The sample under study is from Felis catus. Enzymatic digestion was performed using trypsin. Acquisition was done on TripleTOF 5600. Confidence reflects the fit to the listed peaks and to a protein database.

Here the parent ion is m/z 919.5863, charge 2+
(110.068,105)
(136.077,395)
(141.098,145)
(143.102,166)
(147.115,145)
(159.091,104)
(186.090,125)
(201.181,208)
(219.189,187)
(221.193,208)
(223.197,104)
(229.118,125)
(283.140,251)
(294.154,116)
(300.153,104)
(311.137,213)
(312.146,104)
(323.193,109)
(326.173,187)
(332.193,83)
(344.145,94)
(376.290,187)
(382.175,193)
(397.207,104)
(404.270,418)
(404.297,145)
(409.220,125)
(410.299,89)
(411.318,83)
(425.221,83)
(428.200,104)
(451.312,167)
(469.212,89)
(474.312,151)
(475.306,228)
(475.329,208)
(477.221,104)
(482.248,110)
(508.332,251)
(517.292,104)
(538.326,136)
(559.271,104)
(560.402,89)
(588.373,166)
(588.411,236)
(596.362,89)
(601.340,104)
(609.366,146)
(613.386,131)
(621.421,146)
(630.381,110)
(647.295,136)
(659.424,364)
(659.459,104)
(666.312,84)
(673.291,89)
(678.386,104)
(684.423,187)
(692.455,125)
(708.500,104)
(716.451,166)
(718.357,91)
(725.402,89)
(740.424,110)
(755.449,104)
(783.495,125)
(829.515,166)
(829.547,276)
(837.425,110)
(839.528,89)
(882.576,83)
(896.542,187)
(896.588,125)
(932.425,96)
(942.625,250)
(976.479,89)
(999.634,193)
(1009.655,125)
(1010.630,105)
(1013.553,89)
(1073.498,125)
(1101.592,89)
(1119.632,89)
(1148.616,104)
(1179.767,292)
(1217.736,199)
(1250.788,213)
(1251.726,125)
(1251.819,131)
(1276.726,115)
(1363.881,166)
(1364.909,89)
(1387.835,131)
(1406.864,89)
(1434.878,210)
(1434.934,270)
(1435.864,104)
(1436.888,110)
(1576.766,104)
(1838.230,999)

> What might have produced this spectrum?
1. (itraq8)-VALAGILGFALGK(itraq8) (confident, 99%)

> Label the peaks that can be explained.
  451.312 y1
  508.332 y2
  621.421 y3
  692.455 y4
  839.528 y5
  896.542 y6
  1250.788 y10
  1363.881 y11
  1434.878 y12
  404.270 b1
  475.306 b2
  588.411 b3
  659.424 b4
  716.451 b5
  829.547 b6
  942.625 b7
  999.634 b8
  1217.736 b10
  1387.835 b12
  376.290 a1
  560.402 a3
  332.193 int FAL

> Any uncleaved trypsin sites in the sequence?
None were missed.